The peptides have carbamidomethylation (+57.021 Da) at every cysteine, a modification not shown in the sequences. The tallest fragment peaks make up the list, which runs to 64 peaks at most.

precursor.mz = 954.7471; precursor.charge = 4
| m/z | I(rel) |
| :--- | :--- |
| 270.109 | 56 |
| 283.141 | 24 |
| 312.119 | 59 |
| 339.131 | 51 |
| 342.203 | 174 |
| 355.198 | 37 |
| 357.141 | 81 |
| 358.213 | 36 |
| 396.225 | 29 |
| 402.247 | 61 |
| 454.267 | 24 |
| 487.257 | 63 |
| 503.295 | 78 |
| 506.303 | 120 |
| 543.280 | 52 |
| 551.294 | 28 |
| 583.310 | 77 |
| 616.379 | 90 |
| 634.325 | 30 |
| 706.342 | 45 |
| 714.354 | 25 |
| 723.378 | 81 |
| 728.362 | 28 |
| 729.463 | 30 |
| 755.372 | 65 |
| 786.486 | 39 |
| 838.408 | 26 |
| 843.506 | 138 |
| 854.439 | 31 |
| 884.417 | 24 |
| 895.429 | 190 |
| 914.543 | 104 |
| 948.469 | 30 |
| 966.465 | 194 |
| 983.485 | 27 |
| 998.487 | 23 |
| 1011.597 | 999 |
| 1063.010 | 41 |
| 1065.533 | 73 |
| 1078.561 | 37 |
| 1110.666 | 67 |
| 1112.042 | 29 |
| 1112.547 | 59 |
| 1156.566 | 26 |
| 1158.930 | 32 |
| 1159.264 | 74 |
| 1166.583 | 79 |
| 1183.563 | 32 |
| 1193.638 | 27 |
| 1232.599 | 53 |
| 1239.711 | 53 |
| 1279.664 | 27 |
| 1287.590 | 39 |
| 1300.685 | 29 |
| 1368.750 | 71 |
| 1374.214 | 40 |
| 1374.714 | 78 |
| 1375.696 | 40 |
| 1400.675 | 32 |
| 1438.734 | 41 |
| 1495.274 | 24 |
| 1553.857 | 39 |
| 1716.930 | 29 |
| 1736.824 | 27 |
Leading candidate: LLDPGSPFLEFSQFAAHELYGKEEVPAGGILTGIGR (confident)
Cleavages seen: 19 of 35
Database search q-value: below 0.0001
Protein match: Methylcrotonoyl-CoA carboxylase beta chain, mitochondrial (mccc2, A0A8C4H512)
Protein's organism: Dicentrarchus labrax
Labelled peaks:
  270.109 internal DPG
  283.141 internal PAGG
  342.203 b3+
  357.141 internal DPGS
  358.213 internal PFL
  396.225 internal PAGGI
  402.247 y4+
  487.257 internal PFLE
  503.295 y5+
  506.303 y11++
  583.310 b6+
  616.379 y6+
  634.325 internal PFLEF
  729.463 y7+
  786.486 y8+
  843.506 y9+
  914.543 y10+
  1011.597 y11+
  1078.561 y30+++
  1110.666 y12+
  1158.930 y33+++
  1159.264 y33+++ M+1
  1239.711 y13+
  1300.685 y25++
  1368.750 y14+
  1374.214 y26++
  1374.714 y26++ M+1
  1438.734 y27++
  1495.274 y28++
  1553.857 y16+
  1716.930 y17+

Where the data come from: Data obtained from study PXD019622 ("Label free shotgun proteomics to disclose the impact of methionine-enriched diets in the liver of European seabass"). The biological material was derived from Dicentrarchus labrax. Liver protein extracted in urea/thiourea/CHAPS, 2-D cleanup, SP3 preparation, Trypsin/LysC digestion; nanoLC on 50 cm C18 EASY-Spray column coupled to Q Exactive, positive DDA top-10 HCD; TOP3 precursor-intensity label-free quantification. Conditions of this sample: material: liver; time: 85 days of feeding. Enzyme used for proteolysis: trypsin. Mass spectrometer used: Q Exactive.